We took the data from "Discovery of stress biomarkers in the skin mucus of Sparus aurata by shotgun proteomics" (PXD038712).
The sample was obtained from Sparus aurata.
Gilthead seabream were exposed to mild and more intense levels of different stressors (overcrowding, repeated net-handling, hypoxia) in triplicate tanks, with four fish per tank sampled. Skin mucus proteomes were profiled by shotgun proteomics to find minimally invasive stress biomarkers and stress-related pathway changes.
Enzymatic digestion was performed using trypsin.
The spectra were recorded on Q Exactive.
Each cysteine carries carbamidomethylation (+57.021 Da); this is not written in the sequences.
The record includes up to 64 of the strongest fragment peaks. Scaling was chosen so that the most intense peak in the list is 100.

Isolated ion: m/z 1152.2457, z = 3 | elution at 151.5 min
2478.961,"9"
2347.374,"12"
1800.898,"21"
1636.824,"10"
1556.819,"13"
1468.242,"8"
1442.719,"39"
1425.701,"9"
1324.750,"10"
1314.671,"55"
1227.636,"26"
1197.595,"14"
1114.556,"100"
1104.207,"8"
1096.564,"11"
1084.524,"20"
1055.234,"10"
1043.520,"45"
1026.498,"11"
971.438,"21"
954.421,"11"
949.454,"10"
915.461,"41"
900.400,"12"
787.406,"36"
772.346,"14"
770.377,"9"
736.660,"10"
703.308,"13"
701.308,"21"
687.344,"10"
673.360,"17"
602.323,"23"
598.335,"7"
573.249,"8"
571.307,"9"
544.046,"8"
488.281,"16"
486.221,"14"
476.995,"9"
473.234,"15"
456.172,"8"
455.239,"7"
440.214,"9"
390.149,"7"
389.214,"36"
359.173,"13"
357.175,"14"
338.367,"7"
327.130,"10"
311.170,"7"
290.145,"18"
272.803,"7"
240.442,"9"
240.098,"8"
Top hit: VEQESQAQALLDQTINMLQSIAQQNANVVDR - 99%
Mods: none; Formula: C143H240N44O53S; Precursor error: -0.2 ppm; Explained intensity: 71%; Bond coverage: 21 of 30; From protein: Signal transducer and activator of transcription (stat6, A0A671XTV0); Location: 53-83; Species: Sparus aurata; Order not fixed by the main ion series: V1-Q3, L11-I15, N16-L18, D30-R31
Interpreted peaks: 290.145 = y2; 357.175 = b3; 359.173 = internal INM; 389.214 = y3; 486.221 = b4; 488.281 = y4; 573.249 = b5; 602.323 = y5; 673.360 = y6; 701.308 = b6; 770.377 = y7-NH3; 772.346 = b7; 787.406 = y7; 900.400 = b8; 915.461 = y8; 954.421 = b9-NH3; 971.438 = b9; 1026.498 = y9-NH3; 1043.520 = y9; 1084.524 = b10; 1114.556 = y10; 1227.636 = y11; 1314.671 = y12; 1425.701 = y13-NH3; 1442.719 = y13; 1636.824 = b15-H2O; 1800.898 = y16